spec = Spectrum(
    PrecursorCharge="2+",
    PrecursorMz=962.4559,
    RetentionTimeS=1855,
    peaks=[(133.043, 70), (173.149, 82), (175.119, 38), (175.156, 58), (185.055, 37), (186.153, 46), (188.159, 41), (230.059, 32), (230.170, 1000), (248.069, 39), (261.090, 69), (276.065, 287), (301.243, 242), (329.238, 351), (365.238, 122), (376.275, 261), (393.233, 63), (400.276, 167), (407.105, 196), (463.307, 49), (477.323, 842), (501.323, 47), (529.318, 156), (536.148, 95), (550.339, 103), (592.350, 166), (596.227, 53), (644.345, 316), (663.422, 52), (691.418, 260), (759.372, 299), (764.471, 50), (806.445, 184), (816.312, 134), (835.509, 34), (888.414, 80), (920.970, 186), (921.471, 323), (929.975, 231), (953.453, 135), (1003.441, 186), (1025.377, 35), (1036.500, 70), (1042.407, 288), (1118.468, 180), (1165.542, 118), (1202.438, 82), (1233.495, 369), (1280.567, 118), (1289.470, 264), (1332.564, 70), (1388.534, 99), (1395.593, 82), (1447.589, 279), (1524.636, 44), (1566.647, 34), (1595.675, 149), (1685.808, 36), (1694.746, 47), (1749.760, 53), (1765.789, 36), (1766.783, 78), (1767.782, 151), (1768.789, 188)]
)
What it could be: {"(tmt)-VAEDDEDDDVDTK(tmt)": "very strong, 99%"}
Chemical formula: C73[13C]8H128N16[15N]2O35
Calculated monoisotopic mass: 1922.8999 Da
Precursor error: -1.4 ppm
Share of listed intensity explained: 65%
Bond coverage: 12 of 12
Observed mass: 1922.897 Da
Stretches of unproven order: none
Labelled peaks: intact tag = 230.170, a1 = 301.243, b1 = 329.238, y1 = 376.275, b2 = 400.276, y2 = 477.323, a3 = 501.323, b3 = 529.318, y3 = 592.350, b4 = 644.345, y4 = 691.418, b5 = 759.372, y5 = 806.445, b6 = 888.414, y6 = 921.471, parent-H2O^2+ = 953.453, b7 = 1003.441, y7 = 1036.500, b8 = 1118.468, y8 = 1165.542, b9 = 1233.495, y9 = 1280.567, b10 = 1332.564, y10 = 1395.593, b11 = 1447.589, y11 = 1524.636, y12 = 1595.675

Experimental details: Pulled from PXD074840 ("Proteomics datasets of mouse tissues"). This sample is of Mus musculus origin. Experimental condition: strain: C57BL/6N; sex: male and female mixed in TMT set. Proteins were cut into peptides with trypsin. How were the spectra acquired? On Orbitrap Exploris 240, using HCD.